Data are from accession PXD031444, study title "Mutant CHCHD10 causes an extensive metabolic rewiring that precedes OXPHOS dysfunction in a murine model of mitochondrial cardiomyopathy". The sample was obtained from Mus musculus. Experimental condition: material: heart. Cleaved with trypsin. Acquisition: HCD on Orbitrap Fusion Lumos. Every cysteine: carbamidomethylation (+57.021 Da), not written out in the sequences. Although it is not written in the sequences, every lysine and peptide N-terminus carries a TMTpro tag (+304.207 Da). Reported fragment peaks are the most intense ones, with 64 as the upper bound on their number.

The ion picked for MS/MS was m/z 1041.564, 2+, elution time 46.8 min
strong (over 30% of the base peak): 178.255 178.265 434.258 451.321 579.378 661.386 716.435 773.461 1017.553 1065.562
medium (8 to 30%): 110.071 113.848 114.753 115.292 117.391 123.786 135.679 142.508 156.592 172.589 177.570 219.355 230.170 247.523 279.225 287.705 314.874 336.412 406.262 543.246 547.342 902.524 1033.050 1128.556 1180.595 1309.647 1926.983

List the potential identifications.
EINLQDYEGHQK (prob. 99%)

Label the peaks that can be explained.
  110.071 H immonium
  406.262 a1
  434.258 b1
  451.321 y1
  547.342 b2
  579.378 y2
  661.386 b3
  716.435 y3
  773.461 y4
  902.524 b5
  1017.553 b6
  1033.050 p-NH3++
  1065.562 y6
  1180.595 b7
  1309.647 b8

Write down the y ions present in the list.
y1, y2, y3, y4 and y6.